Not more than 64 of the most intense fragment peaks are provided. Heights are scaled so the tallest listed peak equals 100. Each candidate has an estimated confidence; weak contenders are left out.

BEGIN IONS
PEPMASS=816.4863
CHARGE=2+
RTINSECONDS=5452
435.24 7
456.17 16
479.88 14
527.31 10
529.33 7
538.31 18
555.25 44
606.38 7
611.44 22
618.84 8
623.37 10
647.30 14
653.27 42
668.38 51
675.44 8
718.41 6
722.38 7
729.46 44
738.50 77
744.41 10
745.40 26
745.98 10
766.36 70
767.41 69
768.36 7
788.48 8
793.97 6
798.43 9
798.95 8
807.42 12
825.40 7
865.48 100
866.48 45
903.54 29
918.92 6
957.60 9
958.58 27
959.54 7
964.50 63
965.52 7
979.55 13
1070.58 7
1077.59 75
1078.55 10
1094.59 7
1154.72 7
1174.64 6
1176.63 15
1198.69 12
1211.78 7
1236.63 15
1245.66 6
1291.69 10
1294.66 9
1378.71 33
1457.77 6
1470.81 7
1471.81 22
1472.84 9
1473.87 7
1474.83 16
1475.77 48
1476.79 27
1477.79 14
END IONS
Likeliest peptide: (+304.21)-EQLLDTAVAIVR [90%]
Molecular formula: C66[13C]7H127N17[15N]2O22
Error: +0.1 ppm
Share of listed intensity explained: 14%
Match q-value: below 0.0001
Species: Streptomyces formicae
Neutral mass: 1630.958 Da
Residues the ladder does not order: T6-V8, I10-V11
Explained peaks: 729.46 = y7, 903.54 = b5, 611.44 = y6-NH3, 647.30 = a3, 1198.69 = y11, 807.42 = prec-H2O²⁺, 957.60 = y9, 675.44 = b3, 788.48 = b4, 1070.58 = y10, 1457.77 = b11, 1174.64 = b8, 1245.66 = b9

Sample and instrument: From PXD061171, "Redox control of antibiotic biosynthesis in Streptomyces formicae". The sample analysed here came from Streptomyces formicae. Biomass from SFM agar (5 days, cellophane) lysed in SDS, chloroform/methanol precipitation, trypsin digestion in SDC, TMT16plex labelling, pooled, high-pH reversed-phase fractionation, LC-MS/MS on Orbitrap Eclipse. Experimental condition: material: whole-cell biomass; medium: SFM agar; time: 5 days growth. Digestion: trypsin. Fragmentation was carried out by CID, with Orbitrap Eclipse as the instrument. Fragment tolerance: 0.5 m/z.